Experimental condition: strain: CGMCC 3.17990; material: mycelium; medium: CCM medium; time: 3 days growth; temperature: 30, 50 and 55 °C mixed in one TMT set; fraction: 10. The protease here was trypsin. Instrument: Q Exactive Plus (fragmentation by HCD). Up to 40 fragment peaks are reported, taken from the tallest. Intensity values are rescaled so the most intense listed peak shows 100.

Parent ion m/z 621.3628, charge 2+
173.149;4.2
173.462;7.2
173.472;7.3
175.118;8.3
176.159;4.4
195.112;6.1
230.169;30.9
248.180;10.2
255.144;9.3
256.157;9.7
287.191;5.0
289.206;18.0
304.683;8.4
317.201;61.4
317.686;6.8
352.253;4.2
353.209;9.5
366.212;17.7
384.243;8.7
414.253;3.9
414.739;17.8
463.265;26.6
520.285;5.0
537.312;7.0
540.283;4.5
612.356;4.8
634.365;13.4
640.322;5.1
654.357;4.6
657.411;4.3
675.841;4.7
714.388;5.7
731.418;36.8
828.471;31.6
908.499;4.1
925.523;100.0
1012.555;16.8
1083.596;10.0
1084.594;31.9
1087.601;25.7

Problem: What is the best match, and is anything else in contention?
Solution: (+229.16)-SPPPPPPAPR
Estimated confidence: 99%

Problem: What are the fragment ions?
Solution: [(925.523, "y9"), (317.201, "b1"), (731.418, "y7"), (828.471, "y8"), (230.169, "intact tag"), (463.265, "y9^2"), (289.206, "a1"), (414.739, "y8^2"), (366.212, "y7^2"), (634.365, "y6"), (255.144, "y2-NH3"), (175.118, "y1"), (537.312, "y5"), (317.686, "y6^2"), (195.112, "PP internal"), (714.388, "y7-NH3"), (520.285, "y5-NH3"), (612.356, "parent-H2O^2"), (908.499, "y9-NH3"), (414.253, "b2")]

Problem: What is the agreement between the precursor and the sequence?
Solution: The expected m/z is 621.3638, making the error -1.6 ppm.

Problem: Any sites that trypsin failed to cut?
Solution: There are none.

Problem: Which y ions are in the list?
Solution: y1, y5, y6, y7, y8 and y9.

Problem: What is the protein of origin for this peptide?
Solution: Uncharacterized protein (CTHT_0070030, G0SHH4, Chaetomium thermophilum), residues 317 to 326.